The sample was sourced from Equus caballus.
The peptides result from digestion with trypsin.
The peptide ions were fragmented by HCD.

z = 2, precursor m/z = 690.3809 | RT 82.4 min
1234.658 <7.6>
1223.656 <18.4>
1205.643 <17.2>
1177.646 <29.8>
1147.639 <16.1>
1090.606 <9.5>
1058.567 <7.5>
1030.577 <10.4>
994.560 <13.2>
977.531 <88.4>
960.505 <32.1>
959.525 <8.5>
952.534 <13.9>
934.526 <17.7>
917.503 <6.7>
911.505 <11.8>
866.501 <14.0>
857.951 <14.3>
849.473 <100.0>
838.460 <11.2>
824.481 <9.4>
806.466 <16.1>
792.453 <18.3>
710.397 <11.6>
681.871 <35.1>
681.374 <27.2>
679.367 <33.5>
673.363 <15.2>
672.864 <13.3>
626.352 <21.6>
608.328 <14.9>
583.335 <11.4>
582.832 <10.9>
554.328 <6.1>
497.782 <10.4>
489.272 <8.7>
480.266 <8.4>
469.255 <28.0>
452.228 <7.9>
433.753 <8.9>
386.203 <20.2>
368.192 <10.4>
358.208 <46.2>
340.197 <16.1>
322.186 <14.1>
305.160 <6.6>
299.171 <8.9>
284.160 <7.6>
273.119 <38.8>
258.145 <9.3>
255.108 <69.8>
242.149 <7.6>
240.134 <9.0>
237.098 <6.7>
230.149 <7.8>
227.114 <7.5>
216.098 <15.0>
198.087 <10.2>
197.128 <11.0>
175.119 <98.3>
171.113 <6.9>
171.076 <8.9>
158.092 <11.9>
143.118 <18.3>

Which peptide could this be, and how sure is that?
GASGIQGLARFFR (0.99)

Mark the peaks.
m/z 849.473: y7-17
m/z 175.119: y1
m/z 977.531: y8-17
m/z 255.108: b4-18
m/z 358.208: a5
m/z 273.119: b4
m/z 681.871: precursor-17^2
m/z 679.367: y5-17
m/z 1177.646: a12
m/z 469.255: y3
m/z 681.374: precursor-18^2
m/z 626.352: y11^2
m/z 386.203: b5
m/z 143.118: int(GI-28)
m/z 792.453: y6-17
m/z 1205.643: b12
m/z 1147.639: y10-17
m/z 216.098: b3
m/z 608.328: y4-17
m/z 322.186: y2
m/z 866.501: y7
m/z 994.560: y8
m/z 158.092: y1-17
m/z 911.505: b10
m/z 583.335: y10^2 iso1
m/z 582.832: y10^2
m/z 1030.577: a11
m/z 368.192: b5-18
m/z 497.782: y8^2
m/z 198.087: b3-18
m/z 1090.606: y9-17
m/z 258.145: int(SGI)
m/z 240.134: int(SGI-18)
m/z 299.171: int(GIQ)
m/z 433.753: y7^2
m/z 489.272: y8-17^2
m/z 452.228: y3-17
m/z 1234.658: y11-17
m/z 242.149: int(IQ)
m/z 1058.567: b11
m/z 171.113: int(GI)
m/z 305.160: y2-17
m/z 554.328: y9^2

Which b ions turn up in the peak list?
b3, b4, b5, b10, b11 and b12.

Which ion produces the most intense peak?
The ion y7-17 accounts for m/z 849.473: the last 7 residues (GLARFFR), charge 1+ after loss of ammonia.

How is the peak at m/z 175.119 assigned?
The identity of the m/z 175.119 peak is y1: the last residue (R), charge 1+.